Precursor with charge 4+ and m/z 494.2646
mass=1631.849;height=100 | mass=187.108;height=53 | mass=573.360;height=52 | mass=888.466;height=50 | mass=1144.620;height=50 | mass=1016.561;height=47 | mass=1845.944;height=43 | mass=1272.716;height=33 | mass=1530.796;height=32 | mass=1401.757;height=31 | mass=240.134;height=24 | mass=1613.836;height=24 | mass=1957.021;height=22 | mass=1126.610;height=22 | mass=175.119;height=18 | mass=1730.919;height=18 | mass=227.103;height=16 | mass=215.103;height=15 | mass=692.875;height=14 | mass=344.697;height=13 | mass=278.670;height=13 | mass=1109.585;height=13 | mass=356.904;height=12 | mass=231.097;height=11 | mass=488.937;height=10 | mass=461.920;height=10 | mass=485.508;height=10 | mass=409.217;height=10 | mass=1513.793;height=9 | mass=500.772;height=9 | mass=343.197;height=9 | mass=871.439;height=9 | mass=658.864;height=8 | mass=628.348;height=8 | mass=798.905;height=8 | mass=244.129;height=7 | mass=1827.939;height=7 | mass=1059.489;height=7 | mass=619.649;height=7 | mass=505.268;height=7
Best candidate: KDVTEEKQKAEDNKRR
Confidence in the match: 99%
Modifications: none
Molecular formula: C80H140N28O30
Calculated monoisotopic mass: 1973.0290 Da
Bond coverage: 13 of 15
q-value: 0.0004
From protein: U3 small nucleolar RNA-associated protein 13 C-terminal domain-containing protein (CELE_Y53C12B.1, O18215)
Location: 635-650
Protein's organism: Caenorhabditis elegans
Measured neutral mass: 1973.029 Da
Residues whose order the peaks leave open: N13-R15
Fragment matches: 1631.85: y13, 187.11: DV-CO internal, 573.36: y4, 888.47: y7, 1144.62: y9, 1016.56: y8, 1845.94: y15, 1272.72: y10, 1530.80: y12, 1401.76: y11, 1613.84: y13-H2O, 1126.61: y9-H2O, 175.12: y1, 1730.92: y14, 227.10: b2-NH3, 215.10: DV internal, 692.88: y11-NH3^2, 344.70: y5^2, 278.67: y4-NH3^2, 231.10: TE internal, 409.22: y6^2, 343.20: b3, 871.44: y7-NH3, 628.35: y10-NH3^2, 244.13: b2, 1827.94: y15-H2O

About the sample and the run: Sample source (organism): Caenorhabditis elegans. Proteolytic enzyme: chymotrypsin.